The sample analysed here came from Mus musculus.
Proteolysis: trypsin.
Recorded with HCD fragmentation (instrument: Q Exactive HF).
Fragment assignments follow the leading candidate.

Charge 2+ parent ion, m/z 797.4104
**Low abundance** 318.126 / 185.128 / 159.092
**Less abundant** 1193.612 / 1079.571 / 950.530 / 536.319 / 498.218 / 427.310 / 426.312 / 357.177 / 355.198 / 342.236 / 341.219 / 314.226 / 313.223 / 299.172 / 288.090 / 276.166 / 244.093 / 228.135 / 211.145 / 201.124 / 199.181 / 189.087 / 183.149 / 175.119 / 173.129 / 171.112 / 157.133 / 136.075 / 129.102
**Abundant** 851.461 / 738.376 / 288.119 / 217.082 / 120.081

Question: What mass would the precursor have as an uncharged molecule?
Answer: It is 1592.806 Da, since (m/z − 1.00728) × 2 gives that value.

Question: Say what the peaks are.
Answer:
120.081  Imm-F
157.133  internal-AL-28
173.129  internal-IS-28
175.119  y1
185.128  internal-AL
189.087  a2
201.124  internal-IS
217.082  b2
228.135  internal-LN
244.093  internal-NE
276.166  y2
288.119  b3
299.172  internal-ALN
357.177  internal-LNE
498.218  b5-17
536.319  y4
738.376  y6
851.461  y7
950.530  y8
1079.571  y9
1193.612  y10

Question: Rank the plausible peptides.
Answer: TDALNEVISDFITR (prob. 99%)